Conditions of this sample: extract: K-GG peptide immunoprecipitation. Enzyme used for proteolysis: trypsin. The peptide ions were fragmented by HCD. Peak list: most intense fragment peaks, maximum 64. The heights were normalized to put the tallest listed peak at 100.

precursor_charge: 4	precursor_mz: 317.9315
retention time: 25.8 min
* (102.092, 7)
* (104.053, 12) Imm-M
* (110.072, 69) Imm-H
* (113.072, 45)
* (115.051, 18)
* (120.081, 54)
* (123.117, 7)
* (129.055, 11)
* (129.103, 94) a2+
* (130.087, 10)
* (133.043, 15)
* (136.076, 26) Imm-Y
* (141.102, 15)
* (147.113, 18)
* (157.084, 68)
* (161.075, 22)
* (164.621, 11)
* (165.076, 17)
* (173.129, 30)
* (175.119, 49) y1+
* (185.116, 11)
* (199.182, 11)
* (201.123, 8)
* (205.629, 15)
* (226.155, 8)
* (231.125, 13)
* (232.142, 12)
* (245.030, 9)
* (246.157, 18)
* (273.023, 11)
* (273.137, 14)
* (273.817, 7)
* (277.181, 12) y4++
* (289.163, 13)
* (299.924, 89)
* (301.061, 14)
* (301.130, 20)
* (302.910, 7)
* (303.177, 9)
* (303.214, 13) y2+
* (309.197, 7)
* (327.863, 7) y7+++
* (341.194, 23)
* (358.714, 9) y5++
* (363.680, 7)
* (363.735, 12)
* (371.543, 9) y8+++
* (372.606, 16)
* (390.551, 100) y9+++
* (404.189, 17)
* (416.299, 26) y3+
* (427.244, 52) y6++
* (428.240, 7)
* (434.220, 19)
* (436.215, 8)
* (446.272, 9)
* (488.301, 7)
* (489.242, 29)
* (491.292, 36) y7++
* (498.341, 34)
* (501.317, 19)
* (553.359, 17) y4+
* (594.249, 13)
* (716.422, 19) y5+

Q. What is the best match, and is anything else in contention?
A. VGMKHYHLKR (confidence 99%)

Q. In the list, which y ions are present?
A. y1, y2, y3, y4, y5, y6, y7, y8 and y9.

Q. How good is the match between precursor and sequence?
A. -0.2 ppm, based on a calculated m/z of 317.9316.